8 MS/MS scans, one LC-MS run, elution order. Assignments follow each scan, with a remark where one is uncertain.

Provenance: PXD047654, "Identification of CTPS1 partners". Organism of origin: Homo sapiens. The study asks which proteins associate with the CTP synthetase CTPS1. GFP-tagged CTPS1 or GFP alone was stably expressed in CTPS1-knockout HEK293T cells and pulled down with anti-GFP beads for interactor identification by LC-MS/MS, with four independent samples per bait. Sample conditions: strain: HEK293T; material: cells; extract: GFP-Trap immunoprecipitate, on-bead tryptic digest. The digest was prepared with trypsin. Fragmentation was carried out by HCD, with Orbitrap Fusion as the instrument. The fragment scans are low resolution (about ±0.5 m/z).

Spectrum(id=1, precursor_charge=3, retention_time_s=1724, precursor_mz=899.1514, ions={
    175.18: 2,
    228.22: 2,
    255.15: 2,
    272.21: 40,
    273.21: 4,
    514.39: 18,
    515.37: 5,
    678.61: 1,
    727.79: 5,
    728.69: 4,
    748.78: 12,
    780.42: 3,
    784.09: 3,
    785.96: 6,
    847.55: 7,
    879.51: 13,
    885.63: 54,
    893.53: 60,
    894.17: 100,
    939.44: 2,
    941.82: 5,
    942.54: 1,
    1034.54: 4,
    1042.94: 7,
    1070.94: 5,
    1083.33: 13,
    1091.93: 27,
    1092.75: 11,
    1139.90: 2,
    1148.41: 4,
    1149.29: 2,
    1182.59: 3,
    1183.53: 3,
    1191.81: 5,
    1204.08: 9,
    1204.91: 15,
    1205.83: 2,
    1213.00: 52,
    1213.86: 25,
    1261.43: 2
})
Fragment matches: y1 175.18, y2 272.21, y4 514.39, y14(2+) 784.09, y21(3+) 785.96, b2 228.22, b13(2+) 748.78, b17(2+) 941.82, b19(2+) 1034.54, b20(2+) 1091.93, b21(2+) 1148.41, b22(2+) 1213.00, b23(2+) 1261.43, y11-18 1182.59, b22-18(2+) or b22-17(2+) 1204.08, p-18(3+) 893.53, y4 isotope 515.37
Candidates:
- INIPPQRGPRPIREAGEQGDIEPR, probability 90%
Calculated mass: 2694.4314 Da | Precursor mass error: +0.4 ppm | Taxon: Homo sapiens | Stretches of unproven order: I1-N2, P4-R10, P11-R13, E14-E17, Q18-G19

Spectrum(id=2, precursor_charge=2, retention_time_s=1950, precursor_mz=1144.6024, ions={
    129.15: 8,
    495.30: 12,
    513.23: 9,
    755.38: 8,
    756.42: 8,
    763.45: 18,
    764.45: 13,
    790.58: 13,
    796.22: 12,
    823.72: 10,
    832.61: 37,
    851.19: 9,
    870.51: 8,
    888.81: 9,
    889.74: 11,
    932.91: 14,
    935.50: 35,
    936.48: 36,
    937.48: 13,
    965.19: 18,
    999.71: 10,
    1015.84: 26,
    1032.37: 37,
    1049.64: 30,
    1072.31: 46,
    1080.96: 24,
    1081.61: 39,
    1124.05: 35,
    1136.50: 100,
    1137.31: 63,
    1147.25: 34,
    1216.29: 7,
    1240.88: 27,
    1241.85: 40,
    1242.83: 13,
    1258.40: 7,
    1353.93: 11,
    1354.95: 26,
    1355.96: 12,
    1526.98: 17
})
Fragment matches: y8 1015.84, y10 1240.88, y11 1353.93, y15(2+) 888.81, b5 513.23, b7 763.45, b9 935.50, y1-18 129.15, y7-17 870.51, b5-18 495.30, p-17(2+) 1136.50
Candidates:
- [-17.0265]-QDAQSLHGDIPQKQREITLK, probability 90%
Calculated mass: 2287.1921 Da | Precursor mass error: -0.8 ppm | Taxon: Homo sapiens | Stretches of unproven order: Q1-S5, L6-H7, G8-D9, P11-Q12, K13-K20

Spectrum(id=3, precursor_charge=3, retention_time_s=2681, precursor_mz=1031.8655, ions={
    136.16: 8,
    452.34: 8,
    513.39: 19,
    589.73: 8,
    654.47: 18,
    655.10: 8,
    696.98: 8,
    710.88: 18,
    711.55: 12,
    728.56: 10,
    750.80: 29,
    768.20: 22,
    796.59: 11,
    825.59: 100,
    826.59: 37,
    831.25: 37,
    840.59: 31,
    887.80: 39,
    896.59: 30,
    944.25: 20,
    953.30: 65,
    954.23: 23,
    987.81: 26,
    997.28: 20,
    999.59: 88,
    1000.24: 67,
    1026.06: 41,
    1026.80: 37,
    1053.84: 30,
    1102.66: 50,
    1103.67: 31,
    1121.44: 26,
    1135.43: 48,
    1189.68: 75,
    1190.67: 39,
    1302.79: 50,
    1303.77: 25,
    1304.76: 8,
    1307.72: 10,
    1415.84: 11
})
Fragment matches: y4 513.39, y7 728.56, y8 825.59, y11 1102.66, y12 1189.68, y13 1302.79, y14 1415.84, b4 452.34, b11(2+) 589.73, b12 1307.72, b13(2+) 710.88, b14(2+) 768.20, b15(2+) 796.59, b17(2+) 896.59, b18(2+) 953.30, b21(2+) 1053.84, b22(2+) 1135.43, b16-18(2+) 831.25, b18-18(2+) 944.25, b19-18(2+) 987.81, b21-18(3+) 696.98, b12(2+) or y6-17 654.47, p-18(3+) 1026.06, imm. Y 136.16, y8 isotope 826.59, y11 isotope 1103.67, y12 isotope 1190.67, y13 isotope 1303.77
Candidates:
- TGRHGANKENLELNGSILSGGYPGSAPLQR, probability 90%
Calculated mass: 3092.5752 Da | Precursor mass error: -0.2 ppm | Taxon: Homo sapiens | Stretches of unproven order: T1-H4, G5-L11, G24-A26, P27-R30

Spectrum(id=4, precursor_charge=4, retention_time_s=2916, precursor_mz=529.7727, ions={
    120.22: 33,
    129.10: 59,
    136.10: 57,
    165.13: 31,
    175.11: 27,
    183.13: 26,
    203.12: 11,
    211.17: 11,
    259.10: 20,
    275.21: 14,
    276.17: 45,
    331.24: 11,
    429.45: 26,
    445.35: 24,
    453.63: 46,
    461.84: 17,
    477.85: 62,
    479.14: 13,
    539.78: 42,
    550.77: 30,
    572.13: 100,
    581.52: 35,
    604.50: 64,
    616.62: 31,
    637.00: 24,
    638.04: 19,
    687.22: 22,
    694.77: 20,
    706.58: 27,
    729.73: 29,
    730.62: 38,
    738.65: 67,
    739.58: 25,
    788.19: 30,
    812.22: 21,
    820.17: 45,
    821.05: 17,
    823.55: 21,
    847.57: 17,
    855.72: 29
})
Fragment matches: y2 275.21, y4 445.35, y10(2+) 581.52, y12(2+) 694.77, y13(2+) 738.65, y14(2+) 820.17, y15(2+) 855.72, b2 276.17, y1-18 129.10, b2-17 259.10, imm. F 120.22, imm. Y 136.10
Candidates:
- FQMAYSNLLRANM[+15.9949]DGLKK, probability 98%
Calculated mass: 2115.0605 Da | Precursor mass error: +0.6 ppm | Taxon: Homo sapiens | Stretches of unproven order: F1-Q2, N7-L8, L9-D14, G15-L16

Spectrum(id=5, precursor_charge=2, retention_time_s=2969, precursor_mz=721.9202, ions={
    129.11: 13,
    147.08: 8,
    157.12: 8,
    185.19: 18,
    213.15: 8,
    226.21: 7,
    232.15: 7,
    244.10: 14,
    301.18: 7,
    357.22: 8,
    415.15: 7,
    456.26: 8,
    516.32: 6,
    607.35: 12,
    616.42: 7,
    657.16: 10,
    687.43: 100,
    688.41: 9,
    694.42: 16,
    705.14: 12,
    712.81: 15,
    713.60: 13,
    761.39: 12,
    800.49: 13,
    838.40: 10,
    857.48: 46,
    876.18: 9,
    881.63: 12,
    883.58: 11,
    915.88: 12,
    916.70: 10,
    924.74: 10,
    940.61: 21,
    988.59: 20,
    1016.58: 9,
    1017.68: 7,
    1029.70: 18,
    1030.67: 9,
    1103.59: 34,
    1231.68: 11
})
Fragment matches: y1 147.08, y5 616.42, y7 800.49, y9 1029.70, b2 244.10, b3 301.18, y1-18 129.11, b2-18 226.21, p-18(2+) 712.81, y9 isotope 1030.67
Candidates:
- ENGITQALRVTLK, probability 95%
Calculated mass: 1441.8253 Da | Precursor mass error: +0.4 ppm | Taxon: Homo sapiens | Stretches of unproven order: E1-N2, T5-Q6, A7-L8, R9-L12

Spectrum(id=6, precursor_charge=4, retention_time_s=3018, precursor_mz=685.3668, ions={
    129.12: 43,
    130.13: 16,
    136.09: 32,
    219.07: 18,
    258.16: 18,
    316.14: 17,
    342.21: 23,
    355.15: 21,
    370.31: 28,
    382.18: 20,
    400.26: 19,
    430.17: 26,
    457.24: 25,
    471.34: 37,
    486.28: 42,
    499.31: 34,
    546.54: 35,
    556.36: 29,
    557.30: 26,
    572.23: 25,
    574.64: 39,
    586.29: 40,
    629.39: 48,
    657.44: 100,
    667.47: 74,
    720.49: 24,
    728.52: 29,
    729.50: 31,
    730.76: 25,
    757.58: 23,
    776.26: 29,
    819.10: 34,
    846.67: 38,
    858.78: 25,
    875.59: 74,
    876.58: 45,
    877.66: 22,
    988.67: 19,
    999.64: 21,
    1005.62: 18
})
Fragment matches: no ion series assigned
Candidates: no peptide assigned

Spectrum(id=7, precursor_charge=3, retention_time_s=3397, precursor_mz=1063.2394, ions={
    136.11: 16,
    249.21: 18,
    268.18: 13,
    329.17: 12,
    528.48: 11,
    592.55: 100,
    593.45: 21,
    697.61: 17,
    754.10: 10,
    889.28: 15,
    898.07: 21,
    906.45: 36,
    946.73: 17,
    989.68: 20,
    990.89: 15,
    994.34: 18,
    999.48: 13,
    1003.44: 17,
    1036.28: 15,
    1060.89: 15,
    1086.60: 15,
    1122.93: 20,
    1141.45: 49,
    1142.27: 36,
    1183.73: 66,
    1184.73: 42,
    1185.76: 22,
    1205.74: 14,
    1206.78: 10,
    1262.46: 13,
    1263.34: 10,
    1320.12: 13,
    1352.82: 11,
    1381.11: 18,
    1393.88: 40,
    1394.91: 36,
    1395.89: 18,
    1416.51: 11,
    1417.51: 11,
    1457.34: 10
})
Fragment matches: y9 989.68, y10 1086.60, y11 1183.73, y11(2+) 592.55, y13 1393.88, y13(2+) 697.61, y14(2+) 754.10, y26(2+) 1381.11, y27(2+) 1416.51, b18(2+) 898.07, b19(2+) 946.73, b20(2+) 1003.44, b3-18 268.18, b18-18(2+) 889.28, b20-18(2+) 994.34, y11 isotope 1184.73, y13 isotope 1394.91
Candidates:
- VSVAAGSEEDHKLGTLSLPLPPAQTSDRLAK, probability 90%
Calculated mass: 3186.6885 Da | Precursor mass error: +2.5 ppm | Taxon: Homo sapiens | Stretches of unproven order: V1-A4, G6-S17, A23-K31

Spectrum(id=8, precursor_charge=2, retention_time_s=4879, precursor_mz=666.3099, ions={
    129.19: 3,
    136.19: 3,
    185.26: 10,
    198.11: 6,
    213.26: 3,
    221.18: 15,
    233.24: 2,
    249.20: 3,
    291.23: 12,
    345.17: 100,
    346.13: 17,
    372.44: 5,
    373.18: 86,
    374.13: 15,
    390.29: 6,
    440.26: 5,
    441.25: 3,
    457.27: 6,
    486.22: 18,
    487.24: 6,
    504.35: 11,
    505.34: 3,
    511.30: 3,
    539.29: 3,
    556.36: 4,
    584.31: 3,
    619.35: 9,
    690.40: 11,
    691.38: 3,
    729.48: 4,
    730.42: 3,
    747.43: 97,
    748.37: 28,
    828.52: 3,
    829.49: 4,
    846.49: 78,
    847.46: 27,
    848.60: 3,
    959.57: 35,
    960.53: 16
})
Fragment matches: no ion series assigned
Candidates: no reliable match